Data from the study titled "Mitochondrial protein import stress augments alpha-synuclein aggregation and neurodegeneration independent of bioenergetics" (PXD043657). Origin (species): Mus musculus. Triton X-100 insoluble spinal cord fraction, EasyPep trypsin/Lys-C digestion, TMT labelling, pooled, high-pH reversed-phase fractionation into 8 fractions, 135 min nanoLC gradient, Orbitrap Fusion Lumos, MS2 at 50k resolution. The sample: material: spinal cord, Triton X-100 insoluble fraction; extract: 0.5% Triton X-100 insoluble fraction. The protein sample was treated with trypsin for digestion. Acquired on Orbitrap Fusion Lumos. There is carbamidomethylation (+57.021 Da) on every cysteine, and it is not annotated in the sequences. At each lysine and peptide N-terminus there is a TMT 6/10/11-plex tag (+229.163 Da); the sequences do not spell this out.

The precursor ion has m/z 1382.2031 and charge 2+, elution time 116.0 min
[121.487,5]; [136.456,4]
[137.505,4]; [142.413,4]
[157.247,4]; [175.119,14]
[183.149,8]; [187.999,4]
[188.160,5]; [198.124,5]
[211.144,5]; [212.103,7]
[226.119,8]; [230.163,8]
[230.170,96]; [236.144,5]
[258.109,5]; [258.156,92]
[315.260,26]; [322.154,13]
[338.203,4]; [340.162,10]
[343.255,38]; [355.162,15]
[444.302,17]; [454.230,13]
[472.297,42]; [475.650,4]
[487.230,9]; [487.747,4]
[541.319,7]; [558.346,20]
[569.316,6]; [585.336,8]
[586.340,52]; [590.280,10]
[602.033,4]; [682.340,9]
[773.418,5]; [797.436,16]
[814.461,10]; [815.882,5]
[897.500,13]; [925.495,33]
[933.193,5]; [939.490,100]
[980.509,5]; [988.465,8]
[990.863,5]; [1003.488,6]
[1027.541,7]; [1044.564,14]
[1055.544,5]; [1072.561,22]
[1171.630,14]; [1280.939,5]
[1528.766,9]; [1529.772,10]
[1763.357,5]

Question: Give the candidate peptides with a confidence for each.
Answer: {"IENPNQFVPLYTDPQEVLDM[Oxidation]R": "99%"}

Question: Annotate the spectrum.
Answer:
* 175.119 = y1+
* 322.154 = y2+
* 1003.488 = y8+
* 343.255 = b1+
* 472.297 = b2+
* 586.340 = b3+
* 797.436 = b5+
* 925.495 = b6+
* 1072.561 = b7+
* 1171.630 = b8+
* 258.156 = y2-CH4SO+
* 585.336 = y5-CH4SO+
* 939.490 = y8-CH4SO+
* 1528.766 = y13-CH4SO+
* 569.316 = b3-NH3+
* 1055.544 = b7-NH3+
* 315.260 = a1+
* 444.302 = a2+
* 558.346 = a3+
* 897.500 = a6+
* 1044.564 = a7+
* 340.162 = int. PNQ
* 355.162 = int. PQE
* 454.230 = int. PQEV
* 487.230 = int. PNQF
* 590.280 = int. PLYTD
* 682.340 = int. PQEVLD
* 230.170 = tag ion
* 1529.772 = y13-CH4SO+ 13C

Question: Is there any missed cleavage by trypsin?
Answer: No, none.

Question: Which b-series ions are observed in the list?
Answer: b1, b2, b3, b5, b6, b7 and b8.